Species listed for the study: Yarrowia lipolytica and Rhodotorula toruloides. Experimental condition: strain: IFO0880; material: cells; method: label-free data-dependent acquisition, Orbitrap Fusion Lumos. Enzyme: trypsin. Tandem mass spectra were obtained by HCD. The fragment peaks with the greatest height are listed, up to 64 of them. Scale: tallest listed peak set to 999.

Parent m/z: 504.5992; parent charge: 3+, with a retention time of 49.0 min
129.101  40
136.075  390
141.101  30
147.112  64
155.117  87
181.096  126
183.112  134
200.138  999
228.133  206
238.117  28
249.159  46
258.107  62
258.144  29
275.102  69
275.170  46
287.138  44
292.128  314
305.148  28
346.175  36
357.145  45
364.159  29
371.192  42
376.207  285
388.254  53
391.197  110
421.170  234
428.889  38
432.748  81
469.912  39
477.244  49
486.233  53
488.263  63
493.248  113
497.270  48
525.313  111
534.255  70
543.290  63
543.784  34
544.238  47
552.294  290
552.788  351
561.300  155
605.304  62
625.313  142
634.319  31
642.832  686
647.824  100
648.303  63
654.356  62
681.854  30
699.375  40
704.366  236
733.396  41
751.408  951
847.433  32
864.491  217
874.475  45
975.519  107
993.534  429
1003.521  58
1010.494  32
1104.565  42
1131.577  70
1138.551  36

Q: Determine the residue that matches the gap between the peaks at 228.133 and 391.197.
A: The difference is 163.064, which corresponds to tyrosine (Y), residue mass 163.063.

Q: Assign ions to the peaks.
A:
  129.101 y1-H2O
  136.075 Y immonium
  147.112 y1
  200.138 a2
  228.133 b2
  258.107 int. QE
  258.144 y2-NH3
  275.170 y2
  292.128 int. YQ
  364.159 int. PEH
  371.192 int. QEL
  376.207 y6^2
  388.254 y3
  391.197 b3
  421.170 int. YQE
  428.889 y10^3
  432.748 y7^2
  477.244 int. LPEH
  488.263 y8-H2O^2
  497.270 y8^2
  525.313 y4
  534.255 int. LYQE
  552.294 y9-H2O^2
  552.788 y9-NH3^2
  561.300 y9^2
  605.304 int. PEHLQ
  634.319 y10-NH3^2
  642.832 y10^2
  648.303 b5
  654.356 y5
  699.375 y11^2
  733.396 y6-H2O
  751.408 y6
  864.491 y7
  975.519 y8-H2O
  993.534 y8
  1104.565 y9-NH3

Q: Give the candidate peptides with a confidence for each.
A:
1. NLYQELPEHLQK [0.99]